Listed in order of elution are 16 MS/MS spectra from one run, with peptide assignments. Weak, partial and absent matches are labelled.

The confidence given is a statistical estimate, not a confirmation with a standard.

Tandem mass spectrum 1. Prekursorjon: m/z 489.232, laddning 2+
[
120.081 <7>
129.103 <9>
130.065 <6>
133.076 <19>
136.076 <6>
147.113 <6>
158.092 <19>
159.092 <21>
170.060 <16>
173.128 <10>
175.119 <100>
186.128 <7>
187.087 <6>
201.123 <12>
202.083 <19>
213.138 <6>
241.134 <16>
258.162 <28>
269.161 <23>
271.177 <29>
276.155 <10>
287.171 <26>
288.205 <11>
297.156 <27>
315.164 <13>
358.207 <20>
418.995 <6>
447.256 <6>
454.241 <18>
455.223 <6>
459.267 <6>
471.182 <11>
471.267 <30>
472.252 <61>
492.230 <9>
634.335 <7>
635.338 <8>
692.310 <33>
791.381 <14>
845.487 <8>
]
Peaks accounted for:
147.113  y1
276.155  y2
492.230  y4
692.310  y6
791.381  y7
129.103  y1-H2O
258.162  a2
159.092  Imm-W
Possible identities:
#1 WVAESEEK, 0.90
Calculated monoisotopic mass: 976.4502 Da
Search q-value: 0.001

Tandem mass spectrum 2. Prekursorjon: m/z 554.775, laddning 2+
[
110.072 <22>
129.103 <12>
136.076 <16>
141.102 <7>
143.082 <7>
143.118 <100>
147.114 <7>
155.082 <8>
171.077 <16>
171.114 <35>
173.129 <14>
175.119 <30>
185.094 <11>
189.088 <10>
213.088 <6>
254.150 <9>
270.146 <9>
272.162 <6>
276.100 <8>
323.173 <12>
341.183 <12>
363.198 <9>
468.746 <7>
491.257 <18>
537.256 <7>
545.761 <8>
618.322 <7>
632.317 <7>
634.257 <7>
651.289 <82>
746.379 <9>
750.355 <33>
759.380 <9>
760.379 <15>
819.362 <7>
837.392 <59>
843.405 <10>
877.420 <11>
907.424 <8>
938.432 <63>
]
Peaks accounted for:
175.119  y1
363.198  y3
491.257  y4
651.289  y5
750.355  y6
837.392  y7
938.432  y8
171.114  b2
272.162  b3
634.257  y5-NH3
254.150  b3-H2O
341.183  b4-H2O
143.118  a2
545.761  precursor-H2O^2
171.077  int(TS-H2O)
189.088  int(TS)
Possible identities:
#1 GITSVC[Carbamidomethyl]QSTR, 0.99
Calculated monoisotopic mass: 1107.5343 Da
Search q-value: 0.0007

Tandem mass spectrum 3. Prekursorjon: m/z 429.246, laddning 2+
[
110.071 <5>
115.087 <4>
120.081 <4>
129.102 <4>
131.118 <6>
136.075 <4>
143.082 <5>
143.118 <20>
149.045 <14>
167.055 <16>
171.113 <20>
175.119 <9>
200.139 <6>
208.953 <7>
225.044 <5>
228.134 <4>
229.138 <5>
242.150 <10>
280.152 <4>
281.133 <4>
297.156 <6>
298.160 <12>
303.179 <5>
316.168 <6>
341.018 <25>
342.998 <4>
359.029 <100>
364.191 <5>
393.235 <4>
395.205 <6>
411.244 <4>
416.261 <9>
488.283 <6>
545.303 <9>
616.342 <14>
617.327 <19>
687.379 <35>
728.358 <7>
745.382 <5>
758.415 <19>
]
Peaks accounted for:
175.119  y1
303.179  y3
416.261  y4
545.303  y5
616.342  y6
687.379  y7
758.415  y8
171.113  b2
242.150  b3
143.118  a2
Possible identities:
#1 VAAAELGAR, 0.99
Calculated monoisotopic mass: 856.4767 Da
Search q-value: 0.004

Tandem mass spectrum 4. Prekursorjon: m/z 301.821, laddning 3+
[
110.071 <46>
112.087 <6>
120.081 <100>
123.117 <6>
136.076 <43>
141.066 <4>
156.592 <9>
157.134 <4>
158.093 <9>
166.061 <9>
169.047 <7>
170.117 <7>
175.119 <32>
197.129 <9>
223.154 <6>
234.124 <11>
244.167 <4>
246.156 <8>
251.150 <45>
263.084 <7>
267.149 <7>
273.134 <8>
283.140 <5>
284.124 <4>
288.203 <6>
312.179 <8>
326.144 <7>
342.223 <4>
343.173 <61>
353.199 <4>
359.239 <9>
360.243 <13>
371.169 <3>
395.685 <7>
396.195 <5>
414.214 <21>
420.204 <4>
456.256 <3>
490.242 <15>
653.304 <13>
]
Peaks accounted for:
175.119  y1
246.156  y2
343.173  y3
490.242  y4
653.304  y5
395.685  y6^2
251.150  b2
414.214  b3
158.093  y1-NH3
326.144  y3-NH3
223.154  a2
110.071  Imm-H
112.087  Imm-R-NH3
120.081  Imm-F
136.076  Imm-Y
Possible identities:
#1 LHYFN[Ammonia-loss]AR, 0.75

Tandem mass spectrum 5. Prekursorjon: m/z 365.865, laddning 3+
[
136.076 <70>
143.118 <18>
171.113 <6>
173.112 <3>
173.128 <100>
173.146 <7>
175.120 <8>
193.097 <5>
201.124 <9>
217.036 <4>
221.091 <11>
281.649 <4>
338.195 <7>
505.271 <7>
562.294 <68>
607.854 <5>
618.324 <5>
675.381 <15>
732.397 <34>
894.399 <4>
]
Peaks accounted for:
175.120  y1
505.271  y4
562.294  y5
281.649  y5^2
675.381  y6
338.195  y6^2
732.397  y7
201.124  b2
173.128  a2
143.118  int(GL-CO)
171.113  int(GL)
193.097  int(YG-CO)
221.091  int(YG)
136.076  Imm-Y
Possible identities:
#1 SLYGLGGSK[Carboxymethyl]R, 0.70

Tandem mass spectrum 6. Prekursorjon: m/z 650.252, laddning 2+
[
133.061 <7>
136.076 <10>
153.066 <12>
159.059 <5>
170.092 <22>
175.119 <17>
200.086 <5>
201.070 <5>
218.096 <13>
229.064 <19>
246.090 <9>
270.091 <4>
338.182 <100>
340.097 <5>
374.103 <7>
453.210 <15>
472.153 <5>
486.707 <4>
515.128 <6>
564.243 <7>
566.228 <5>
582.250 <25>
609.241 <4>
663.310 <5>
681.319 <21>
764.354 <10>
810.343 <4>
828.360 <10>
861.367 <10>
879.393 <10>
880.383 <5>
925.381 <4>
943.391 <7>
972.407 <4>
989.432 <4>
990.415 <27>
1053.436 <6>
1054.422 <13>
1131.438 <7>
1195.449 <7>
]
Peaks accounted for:
175.119  y1
338.182  y2
453.210  y3
582.250  y4
681.319  y5
828.360  y6
943.391  y7
229.064  b2
472.153  b4
564.243  y4-H2O
663.310  y5-H2O
764.354  y6-CH4SO
810.343  y6-H2O
925.381  y7-H2O
1053.436  y8-H2O
1054.422  y8-NH3
340.097  b3-NH3
201.070  a2
136.076  Imm-Y
Possible identities:
#1 N[Ammonia-loss]MQDM[Oxidation]VEDYR, 0.40
#2 NMQ[Ammonia-loss]DM[Oxidation]VEDYR, 0.30
The site of the modification is ambiguous.

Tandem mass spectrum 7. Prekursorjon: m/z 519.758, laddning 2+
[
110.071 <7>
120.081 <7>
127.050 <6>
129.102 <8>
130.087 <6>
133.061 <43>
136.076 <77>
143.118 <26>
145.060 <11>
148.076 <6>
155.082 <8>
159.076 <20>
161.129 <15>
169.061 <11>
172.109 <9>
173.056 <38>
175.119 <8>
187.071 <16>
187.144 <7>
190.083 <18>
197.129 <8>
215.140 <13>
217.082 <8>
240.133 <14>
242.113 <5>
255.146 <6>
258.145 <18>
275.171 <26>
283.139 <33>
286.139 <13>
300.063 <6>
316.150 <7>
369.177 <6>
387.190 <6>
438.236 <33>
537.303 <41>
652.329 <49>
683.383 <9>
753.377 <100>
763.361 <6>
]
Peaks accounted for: no assignments
Possible identities: unassigned

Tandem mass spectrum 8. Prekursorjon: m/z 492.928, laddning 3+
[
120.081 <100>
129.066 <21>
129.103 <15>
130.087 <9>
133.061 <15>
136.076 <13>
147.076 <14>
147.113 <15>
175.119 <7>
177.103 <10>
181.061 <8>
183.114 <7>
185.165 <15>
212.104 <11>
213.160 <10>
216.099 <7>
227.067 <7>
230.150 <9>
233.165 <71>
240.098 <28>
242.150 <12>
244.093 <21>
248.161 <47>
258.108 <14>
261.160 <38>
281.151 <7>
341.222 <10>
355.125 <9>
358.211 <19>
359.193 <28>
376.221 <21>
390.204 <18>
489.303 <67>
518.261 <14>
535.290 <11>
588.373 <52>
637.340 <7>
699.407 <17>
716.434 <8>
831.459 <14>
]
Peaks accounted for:
147.113  y1
248.161  y2
376.221  y3
489.303  y4
588.373  y5
716.434  y6
831.459  y7
261.160  b2
390.204  b3
518.261  b4
129.103  y1-H2O
130.087  y1-NH3
230.150  y2-H2O
358.211  y3-H2O
359.193  y3-NH3
699.407  y6-NH3
535.290  y9-H2O^2
233.165  a2
185.165  int(VL-CO)
213.160  int(VL)
216.099  int(QN[Deamidated]-CO)
240.098  int(EQ-H2O)
242.150  int(LQ)
244.093  int(QN[Deamidated])
258.108  int(EQ)
120.081  Imm-F
Possible identities:
#1 FLEQQN[Deamidated]QVLQTK, 0.90
Calculated monoisotopic mass: 1475.7620 Da
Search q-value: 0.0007

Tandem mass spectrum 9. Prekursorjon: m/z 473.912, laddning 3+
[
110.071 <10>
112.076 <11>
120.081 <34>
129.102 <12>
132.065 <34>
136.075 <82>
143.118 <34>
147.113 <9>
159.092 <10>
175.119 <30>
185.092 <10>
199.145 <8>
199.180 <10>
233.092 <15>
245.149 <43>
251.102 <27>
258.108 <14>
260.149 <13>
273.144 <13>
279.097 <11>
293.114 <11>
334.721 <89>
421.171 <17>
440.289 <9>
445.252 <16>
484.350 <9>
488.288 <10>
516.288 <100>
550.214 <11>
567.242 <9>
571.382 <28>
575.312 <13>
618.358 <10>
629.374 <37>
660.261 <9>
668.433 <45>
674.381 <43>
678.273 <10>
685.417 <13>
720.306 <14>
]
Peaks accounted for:
175.119  y1
445.252  y3
516.288  y4
629.374  y5
258.108  b2
421.171  b3
550.214  b4
678.273  b5
660.261  b5-H2O
136.075  Imm-Y
Possible identities:
#1 QEYEQLIAK[Formyl]NR, 0.90
Calculated monoisotopic mass: 1418.7154 Da
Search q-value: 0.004

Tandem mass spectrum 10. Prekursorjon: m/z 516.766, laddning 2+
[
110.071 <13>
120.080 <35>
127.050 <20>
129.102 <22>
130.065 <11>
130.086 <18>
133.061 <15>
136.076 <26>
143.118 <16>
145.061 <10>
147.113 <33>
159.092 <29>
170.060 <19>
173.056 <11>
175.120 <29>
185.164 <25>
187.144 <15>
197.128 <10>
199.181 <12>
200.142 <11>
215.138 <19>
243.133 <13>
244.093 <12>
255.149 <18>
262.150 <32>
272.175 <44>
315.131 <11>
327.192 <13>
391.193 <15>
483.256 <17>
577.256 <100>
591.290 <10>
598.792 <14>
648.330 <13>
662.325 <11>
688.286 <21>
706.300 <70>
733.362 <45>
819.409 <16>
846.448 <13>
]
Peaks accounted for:
147.113  y1
591.290  y5
662.325  y6
733.362  y7
846.448  y8
129.102  y1-H2O
130.086  y1-NH3
272.175  a2
159.092  Imm-W
Possible identities:
#1 WIAANSWGK, 0.99
Calculated monoisotopic mass: 1031.5189 Da
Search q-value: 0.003

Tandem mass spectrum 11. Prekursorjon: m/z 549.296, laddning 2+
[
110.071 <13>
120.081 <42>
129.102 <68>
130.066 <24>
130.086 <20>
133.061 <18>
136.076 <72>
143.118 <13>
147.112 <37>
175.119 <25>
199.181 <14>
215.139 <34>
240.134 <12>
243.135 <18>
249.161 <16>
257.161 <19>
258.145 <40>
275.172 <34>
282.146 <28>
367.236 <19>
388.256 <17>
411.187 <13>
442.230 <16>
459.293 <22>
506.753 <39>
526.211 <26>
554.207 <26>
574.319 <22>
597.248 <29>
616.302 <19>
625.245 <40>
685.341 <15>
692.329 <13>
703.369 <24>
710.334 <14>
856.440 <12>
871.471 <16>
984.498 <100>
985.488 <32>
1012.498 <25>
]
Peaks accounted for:
147.112  y1
275.172  y2
388.256  y3
459.293  y4
574.319  y5
703.369  y6
984.498  y9
282.146  b3
710.334  b7
129.102  y1-H2O
130.086  y1-NH3
257.161  y2-H2O
258.145  y2-NH3
685.341  y6-H2O
856.440  y8-NH3
692.329  b7-H2O
411.187  int(E[Dehydrated]GLE)
Possible identities:
#1 LE[Dehydrated]GLEDALQK, 0.80
#2 LEGLE[Dehydrated]DALQK, 0.05
The site of the modification is ambiguous.

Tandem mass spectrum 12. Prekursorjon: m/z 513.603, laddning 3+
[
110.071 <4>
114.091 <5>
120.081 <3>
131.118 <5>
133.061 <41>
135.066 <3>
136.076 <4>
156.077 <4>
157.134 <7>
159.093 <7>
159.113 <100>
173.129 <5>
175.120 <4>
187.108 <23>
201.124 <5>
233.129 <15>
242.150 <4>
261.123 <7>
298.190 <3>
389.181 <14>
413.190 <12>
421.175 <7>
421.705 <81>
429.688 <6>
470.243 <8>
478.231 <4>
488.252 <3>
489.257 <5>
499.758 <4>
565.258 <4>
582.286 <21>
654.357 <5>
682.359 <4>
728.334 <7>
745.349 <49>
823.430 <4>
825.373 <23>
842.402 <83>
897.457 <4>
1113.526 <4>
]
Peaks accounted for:
298.190  y2
654.357  y5
897.457  y7
499.758  y8^2
1113.526  y9
242.150  b2
110.071  Imm-H
159.093  Imm-W
Possible identities:
#1 LQALDTGWNELHK[Methyl], 0.20
#2 LQALDTGWNE[Methyl]LHK, 0.15
The site of the modification is ambiguous.

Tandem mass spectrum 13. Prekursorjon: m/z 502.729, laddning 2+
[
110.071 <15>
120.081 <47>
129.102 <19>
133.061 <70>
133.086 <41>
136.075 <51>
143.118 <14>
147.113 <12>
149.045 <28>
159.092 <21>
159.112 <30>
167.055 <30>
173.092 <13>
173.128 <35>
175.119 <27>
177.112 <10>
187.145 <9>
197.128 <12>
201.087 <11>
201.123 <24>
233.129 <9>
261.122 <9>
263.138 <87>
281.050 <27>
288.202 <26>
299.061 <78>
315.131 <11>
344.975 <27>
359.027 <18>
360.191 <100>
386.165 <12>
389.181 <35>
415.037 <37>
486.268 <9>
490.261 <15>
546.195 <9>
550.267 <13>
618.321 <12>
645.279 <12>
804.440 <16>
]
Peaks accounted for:
263.138  y2
360.191  y3
201.087  b2
315.131  b3
386.165  b4
546.195  b5
173.092  a2
120.081  Imm-F
Possible identities:
#1 AENAC[Carbamidomethyl]VPPF, 0.99
Calculated monoisotopic mass: 1003.4433 Da
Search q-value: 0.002

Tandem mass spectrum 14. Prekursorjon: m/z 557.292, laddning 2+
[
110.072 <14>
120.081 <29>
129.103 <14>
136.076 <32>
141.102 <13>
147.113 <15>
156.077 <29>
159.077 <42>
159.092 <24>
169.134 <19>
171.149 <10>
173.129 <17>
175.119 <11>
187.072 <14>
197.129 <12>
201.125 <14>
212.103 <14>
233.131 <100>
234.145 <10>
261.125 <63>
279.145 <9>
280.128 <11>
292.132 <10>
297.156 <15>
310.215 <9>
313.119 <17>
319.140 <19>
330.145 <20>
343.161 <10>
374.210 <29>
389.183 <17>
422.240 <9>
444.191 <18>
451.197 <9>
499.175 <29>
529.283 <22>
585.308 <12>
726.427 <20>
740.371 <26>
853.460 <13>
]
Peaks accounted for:
156.077  y1
319.140  y2
529.283  y4
740.371  y6
853.460  y7
261.125  b2
374.210  b3
585.308  b5
197.129  b2-CH4SO
310.215  b3-CH4SO
233.131  a2
212.103  int(PN)
422.240  int(LPNP)
110.072  Imm-H
136.076  Imm-Y
Possible identities:
#1 M[Oxidation]ILPNPLYH, 0.99
Calculated monoisotopic mass: 1112.5689 Da
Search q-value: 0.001

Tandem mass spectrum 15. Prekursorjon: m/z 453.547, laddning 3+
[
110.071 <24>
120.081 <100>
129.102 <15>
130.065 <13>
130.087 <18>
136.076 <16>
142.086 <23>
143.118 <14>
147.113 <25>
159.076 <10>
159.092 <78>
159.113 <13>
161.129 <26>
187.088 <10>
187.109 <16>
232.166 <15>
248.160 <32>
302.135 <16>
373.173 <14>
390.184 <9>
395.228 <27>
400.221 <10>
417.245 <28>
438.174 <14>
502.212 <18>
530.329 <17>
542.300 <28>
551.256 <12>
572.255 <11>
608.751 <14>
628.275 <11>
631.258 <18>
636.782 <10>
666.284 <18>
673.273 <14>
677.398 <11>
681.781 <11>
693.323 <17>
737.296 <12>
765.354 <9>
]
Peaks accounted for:
147.113  y1
248.160  y2
395.228  y3
542.300  y4
302.135  b2
373.173  b3
187.088  b3^2
502.212  b4
631.258  b5
129.102  y1-H2O
130.087  y1-NH3
159.113  a1
120.081  Imm-F
159.092  Imm-W
Possible identities:
#1 K[Carboxymethyl]DAEEWFFTK, 0.75

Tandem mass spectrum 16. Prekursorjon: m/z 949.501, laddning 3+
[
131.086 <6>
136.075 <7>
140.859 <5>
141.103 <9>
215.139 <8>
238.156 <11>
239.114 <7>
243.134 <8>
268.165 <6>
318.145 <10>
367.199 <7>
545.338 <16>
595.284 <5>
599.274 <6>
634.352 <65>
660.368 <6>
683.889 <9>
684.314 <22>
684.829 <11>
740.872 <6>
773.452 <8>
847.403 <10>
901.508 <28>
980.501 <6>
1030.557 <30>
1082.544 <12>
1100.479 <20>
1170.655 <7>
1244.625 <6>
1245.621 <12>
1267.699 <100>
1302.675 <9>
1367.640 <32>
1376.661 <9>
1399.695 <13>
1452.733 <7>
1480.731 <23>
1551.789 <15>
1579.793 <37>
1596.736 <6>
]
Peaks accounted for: no assignments
Possible identities: unknown

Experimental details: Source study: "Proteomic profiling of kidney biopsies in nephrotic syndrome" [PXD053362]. This one is from Homo sapiens. Kidney biopsies from children and adults with idiopathic nephrotic syndrome, classified as minimal change disease or focal segmental glomerulosclerosis across three age groups, were laser-microdissected into glomeruli and tubulointerstitium and analysed by label-free proteomics. The aim was to find proteomic patterns related to histological pattern and age. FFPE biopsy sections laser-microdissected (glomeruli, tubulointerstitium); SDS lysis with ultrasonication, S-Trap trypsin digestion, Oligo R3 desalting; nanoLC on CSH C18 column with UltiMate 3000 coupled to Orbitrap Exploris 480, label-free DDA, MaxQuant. Experimental condition: material: laser-microdissected kidney biopsy tissue (FFPE); clinical group: idiopathic nephrotic syndrome. The digestion used trypsin. Note that the data were acquired on Orbitrap Exploris 480 with HCD fragmentation.